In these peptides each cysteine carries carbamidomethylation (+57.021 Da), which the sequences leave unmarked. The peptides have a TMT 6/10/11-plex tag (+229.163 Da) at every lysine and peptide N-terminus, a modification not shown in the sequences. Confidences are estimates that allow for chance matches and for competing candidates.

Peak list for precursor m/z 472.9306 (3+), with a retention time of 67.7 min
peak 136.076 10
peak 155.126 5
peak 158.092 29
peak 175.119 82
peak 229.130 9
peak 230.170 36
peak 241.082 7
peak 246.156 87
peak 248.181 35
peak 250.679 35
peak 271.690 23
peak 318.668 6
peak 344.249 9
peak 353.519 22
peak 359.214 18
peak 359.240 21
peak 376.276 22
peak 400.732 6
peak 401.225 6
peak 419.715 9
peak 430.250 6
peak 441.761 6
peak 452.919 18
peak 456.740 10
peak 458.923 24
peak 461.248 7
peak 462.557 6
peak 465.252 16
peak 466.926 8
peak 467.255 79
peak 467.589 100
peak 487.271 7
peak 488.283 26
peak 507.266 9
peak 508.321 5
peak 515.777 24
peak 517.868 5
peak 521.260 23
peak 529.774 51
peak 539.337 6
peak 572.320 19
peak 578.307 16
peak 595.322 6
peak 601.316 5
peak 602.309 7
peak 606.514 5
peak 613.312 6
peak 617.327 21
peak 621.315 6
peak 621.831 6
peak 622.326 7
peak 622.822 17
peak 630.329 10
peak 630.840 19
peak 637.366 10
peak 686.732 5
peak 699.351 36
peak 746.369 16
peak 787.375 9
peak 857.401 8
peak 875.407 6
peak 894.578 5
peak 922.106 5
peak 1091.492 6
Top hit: RREEEELAR
How sure: 0.99
Formula: C55[13C]4H102N19[15N]O20
Monoisotopic mass: 1415.7684 Da
Precursor error: +1.1 ppm
Explained intensity: 57%
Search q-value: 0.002
Taxon: Homo sapiens
Observed mass: 1415.770 Da
Order not fixed by the main ion series: R1-R2
Fragment annotation: y1-NH3 = 158.092 | y1 = 175.119 | y2-NH3 = 229.130 | tag ion = 230.170 | y2 = 246.156 | b2^2 = 271.690 | y3 = 359.240 | b4^2 = 400.732 | b5-NH3^2 = 456.740 | b5^2 = 465.252 | precursor-H2O^3 = 466.926 | precursor-NH3^3 = 467.255 | precursor-NH3^3 13C = 467.589 | y4 = 488.283 | b6-NH3^2 = 521.260 | b6^2 = 529.774 | y5 = 617.327 | b8^2 = 621.831 | y6 = 746.369 | y7-H2O = 857.401 | y7 = 875.407

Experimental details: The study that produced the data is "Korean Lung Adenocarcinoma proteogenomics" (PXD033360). Sample source (organism): Homo sapiens. Experimental condition: material: lung tissue; clinical group: never-smoker lung adenocarcinoma without EGFR or ALK alteration; extract: tryptic peptides, high-pH reversed-phase fraction, global proteome; fraction: 22. The enzyme used for digestion was trypsin. MS2 spectra: HCD, acquired on Q Exactive.